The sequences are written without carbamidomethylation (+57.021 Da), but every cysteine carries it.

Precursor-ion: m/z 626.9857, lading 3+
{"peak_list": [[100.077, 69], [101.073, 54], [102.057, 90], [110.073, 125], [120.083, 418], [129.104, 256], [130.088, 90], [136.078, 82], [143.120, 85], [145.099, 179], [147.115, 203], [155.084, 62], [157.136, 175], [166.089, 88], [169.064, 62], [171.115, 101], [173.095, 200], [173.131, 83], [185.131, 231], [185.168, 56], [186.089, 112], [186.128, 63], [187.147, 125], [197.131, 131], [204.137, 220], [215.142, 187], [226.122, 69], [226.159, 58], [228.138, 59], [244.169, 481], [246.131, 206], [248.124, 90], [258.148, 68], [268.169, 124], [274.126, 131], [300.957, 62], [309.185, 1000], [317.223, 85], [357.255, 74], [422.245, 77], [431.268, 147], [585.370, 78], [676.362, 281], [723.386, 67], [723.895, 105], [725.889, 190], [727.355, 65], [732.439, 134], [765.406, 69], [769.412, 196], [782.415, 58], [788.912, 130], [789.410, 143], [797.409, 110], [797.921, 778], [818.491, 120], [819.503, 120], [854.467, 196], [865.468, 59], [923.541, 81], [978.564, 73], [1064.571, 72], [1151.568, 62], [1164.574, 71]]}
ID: EINKMEEDGTFEVLPK, 0.90
PTMs: none | Calculated mass: 1877.9081 Da | Precursor error: +14.5 ppm | Bonds covered: 5 of 15 | Measured neutral mass: 1877.935 Da | Residues whose order the peaks leave open: E1-T10, E12-V13
Peak identities:
m/z 147.115: y1
m/z 244.169: y2
m/z 357.255: y3
m/z 585.370: y5
m/z 732.439: y6
m/z 129.104: y1-H2O
m/z 130.088: y1-NH3
m/z 226.159: y2-H2O
m/z 727.355: b6-H2O
m/z 102.057: a1
m/z 215.142: a2
m/z 120.083: Imm-F

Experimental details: Sample conditions: material: bacterial cells; medium: meat simulation medium; time: exponential growth phase. Digestion of the proteins employed trypsin. MS instrument: Q Exactive HF-X | fragmentation: HCD.